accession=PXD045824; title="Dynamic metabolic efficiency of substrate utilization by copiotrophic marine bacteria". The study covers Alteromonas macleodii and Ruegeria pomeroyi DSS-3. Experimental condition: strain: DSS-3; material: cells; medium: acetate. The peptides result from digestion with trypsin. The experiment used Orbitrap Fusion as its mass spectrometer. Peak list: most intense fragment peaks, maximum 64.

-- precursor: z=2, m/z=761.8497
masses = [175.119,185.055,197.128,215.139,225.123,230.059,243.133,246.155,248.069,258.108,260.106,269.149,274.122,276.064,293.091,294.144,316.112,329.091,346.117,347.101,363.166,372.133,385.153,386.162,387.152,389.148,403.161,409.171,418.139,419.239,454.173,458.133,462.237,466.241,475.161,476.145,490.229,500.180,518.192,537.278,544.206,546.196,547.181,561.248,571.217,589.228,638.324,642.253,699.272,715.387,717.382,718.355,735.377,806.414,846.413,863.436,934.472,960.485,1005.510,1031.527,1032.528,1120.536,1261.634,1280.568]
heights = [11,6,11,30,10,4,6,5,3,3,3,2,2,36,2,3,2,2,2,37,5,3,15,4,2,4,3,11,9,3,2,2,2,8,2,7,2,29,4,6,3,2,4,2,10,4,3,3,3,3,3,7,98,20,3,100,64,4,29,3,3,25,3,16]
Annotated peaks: 175.119 -> y(1); 215.139 -> a(2); 225.123 -> b(2)-H2O; 243.133 -> b(2); 246.155 -> y(2); 248.069 -> int. C(+57.02)D-CO; 258.108 -> int. DAA; 274.122 -> int. IC(+57.02); 276.064 -> int. C(+57.02)D; 347.101 -> int. C(+57.02)DA; 363.166 -> int. AGYA; 385.153 -> b(3)-H2O; 389.148 -> int. IC(+57.02)D; 403.161 -> b(3); 418.139 -> int. C(+57.02)DAA; 466.241 -> y(4); 490.229 -> int. PTAGY; 500.180 -> b(4)-H2O; 518.192 -> b(4); 537.278 -> y(5); 571.217 -> b(5)-H2O; 589.228 -> b(5); 638.324 -> y(6); 642.253 -> b(6)-H2O; 699.272 -> b(7)-H2O; 718.355 -> y(7)-NH3; 735.377 -> y(7); 806.414 -> y(8); 846.413 -> y(9)-NH3; 863.436 -> y(9); 934.472 -> y(10); 1005.510 -> y(11); 1120.536 -> y(12); 1280.568 -> y(13)
Peptide matches:
* EIC(+57.02)DAAGAPTAGYAR | 99%
Modifications: carbamidomethylation on C3
Elemental formula: C63H99N19O23S
Theoretical neutral mass: 1521.6882 Da
Bond coverage: 12 of 14
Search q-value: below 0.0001
Species: Ruegeria pomeroyi
Measured neutral mass: 1521.685 Da
Order not fixed by the main ion series: E1-I2, G12-Y13